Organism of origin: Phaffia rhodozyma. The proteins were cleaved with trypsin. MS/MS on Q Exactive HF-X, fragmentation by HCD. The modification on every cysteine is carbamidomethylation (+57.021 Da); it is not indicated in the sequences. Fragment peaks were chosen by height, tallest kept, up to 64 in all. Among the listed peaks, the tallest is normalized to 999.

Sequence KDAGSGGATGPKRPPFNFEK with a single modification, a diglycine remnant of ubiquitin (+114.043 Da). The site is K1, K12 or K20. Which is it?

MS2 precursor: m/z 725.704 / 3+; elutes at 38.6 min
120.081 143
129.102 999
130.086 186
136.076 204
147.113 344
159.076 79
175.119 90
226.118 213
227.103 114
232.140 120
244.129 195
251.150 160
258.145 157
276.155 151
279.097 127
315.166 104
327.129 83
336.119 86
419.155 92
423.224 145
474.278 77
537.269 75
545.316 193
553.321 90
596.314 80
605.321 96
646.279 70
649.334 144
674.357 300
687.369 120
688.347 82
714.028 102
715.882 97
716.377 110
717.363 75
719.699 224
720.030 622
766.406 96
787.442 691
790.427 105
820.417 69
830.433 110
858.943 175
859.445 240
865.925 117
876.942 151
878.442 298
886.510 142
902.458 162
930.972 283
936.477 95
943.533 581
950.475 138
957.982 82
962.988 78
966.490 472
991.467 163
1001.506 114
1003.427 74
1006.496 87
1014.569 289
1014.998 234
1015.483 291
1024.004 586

It sits on K12: KDAGSGGATGPK[+114.0429]RPPFNFEK. y1 at 147.113, b17 2+ at 876.942 and y7 at 878.442 can be explained by K12 but not by K20. A modification at K12 accounts for y17 2+ at 930.972, y18 2+ at 966.490 and y19 2+ at 1024.004, whereas one at K1 does not.

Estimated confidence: 99%
Assignments:
120.08,F immonium
129.10,y1-H2O
130.09,y1-NH3
147.11,y1
159.08,internal-TG
226.12,b2-H2O
227.10,b2-NH3
244.13,b2
258.15,y2-H2O
276.16,y2
315.17,b3
423.22,y3
537.27,y4
553.32,internal-GPK[+114.0429]R
649.33,b13 2+
687.37,y10 2+
715.88,y11 2+
716.38,y11 2+ M+1
719.70,precursor-H2O 3+
720.03,precursor-NH3 3+
766.41,y12 2+
830.43,y14 2+
858.94,y15 2+
859.45,y15 2+ M+1
876.94,b17 2+
878.44,y7
902.46,y16 2+
930.97,y17 2+
950.48,b18 2+
957.98,y18-NH3 2+
966.49,y18 2+
1015.00,b19 2+
1015.48,y19-NH3 2+
1024.00,y19 2+